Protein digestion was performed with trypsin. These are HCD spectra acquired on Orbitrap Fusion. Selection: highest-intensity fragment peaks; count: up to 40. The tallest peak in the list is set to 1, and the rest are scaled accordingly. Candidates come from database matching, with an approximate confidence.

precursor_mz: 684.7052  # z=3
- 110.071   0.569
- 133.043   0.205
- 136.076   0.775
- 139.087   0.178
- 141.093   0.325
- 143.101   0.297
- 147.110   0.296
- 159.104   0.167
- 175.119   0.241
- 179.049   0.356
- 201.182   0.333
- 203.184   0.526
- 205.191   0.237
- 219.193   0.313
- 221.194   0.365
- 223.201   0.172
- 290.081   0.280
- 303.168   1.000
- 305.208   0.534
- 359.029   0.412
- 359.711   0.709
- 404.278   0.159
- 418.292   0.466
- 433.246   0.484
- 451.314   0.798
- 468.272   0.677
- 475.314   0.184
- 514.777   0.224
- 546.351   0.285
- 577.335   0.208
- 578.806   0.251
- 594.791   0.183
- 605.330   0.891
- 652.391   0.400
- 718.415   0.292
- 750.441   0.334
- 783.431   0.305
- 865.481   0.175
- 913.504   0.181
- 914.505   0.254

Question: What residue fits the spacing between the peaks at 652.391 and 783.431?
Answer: Spacing 131.040 -> methionine (M), residue mass 131.040.

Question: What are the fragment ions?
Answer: 451.314 = y1 +K[iTRAQ8plex], 652.391 = y3 +SN, 783.431 = y4 +M, 468.272 = b1 +[iTRAQ8plex]-Y, 605.330 = b2 +H, 303.168 = b2++, 718.415 = b3 +I, 359.711 = b3++, 865.481 = b4 +F, 433.246 = b4++, 514.777 = b5++ +Y, 578.806 = b6++ +Q, 577.335 = a2, 110.071 = immonium H, 136.076 = immonium Y

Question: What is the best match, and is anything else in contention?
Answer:
1. [iTRAQ8plex]-YHIFYQIMSNK[iTRAQ8plex] - 99%